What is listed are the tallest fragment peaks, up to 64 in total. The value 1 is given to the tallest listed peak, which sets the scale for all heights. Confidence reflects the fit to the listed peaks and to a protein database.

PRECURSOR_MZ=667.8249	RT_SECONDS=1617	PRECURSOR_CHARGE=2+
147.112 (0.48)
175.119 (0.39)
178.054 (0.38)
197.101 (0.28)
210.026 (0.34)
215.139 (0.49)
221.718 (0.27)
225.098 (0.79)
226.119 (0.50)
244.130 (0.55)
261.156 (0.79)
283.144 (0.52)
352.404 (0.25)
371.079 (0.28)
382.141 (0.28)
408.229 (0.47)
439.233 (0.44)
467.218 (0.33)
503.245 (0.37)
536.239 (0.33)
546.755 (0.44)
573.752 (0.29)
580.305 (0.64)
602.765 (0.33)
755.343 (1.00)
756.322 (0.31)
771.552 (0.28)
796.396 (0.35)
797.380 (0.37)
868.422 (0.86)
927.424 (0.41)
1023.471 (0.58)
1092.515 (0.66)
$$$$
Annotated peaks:
147.11,y1 +K
261.16,y2 +N
408.23,y3 +F
755.34,y6 +SEM
868.42,y7 +L
503.25,y8^2 +H
1092.52,y9 +S
546.76,y9^2
467.22,b4
580.31,b5 +L
796.40,b7 +SE
927.42,b8 +M
244.13,y2-17
602.77,y10-17^2
215.14,a2
439.23,a4
197.10,internal-SH-28
225.10,internal-SH
Assignment: IESHLSEMFNK 99%
Modifications: none
Molecular formula: C58H91N15O19S
Calculated monoisotopic mass: 1333.6336 Da
Mass error: +1.2 ppm
Intensity explained: 64%
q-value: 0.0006

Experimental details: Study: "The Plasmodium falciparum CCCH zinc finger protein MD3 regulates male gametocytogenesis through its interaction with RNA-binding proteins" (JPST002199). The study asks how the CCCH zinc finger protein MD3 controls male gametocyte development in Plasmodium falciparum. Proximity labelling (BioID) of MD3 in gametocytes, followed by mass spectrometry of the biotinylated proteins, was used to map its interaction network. Experimental condition: organism: Plasmodium falciparum. The peptides come from proteins digested with trypsin. MS/MS fragmentation: HCD.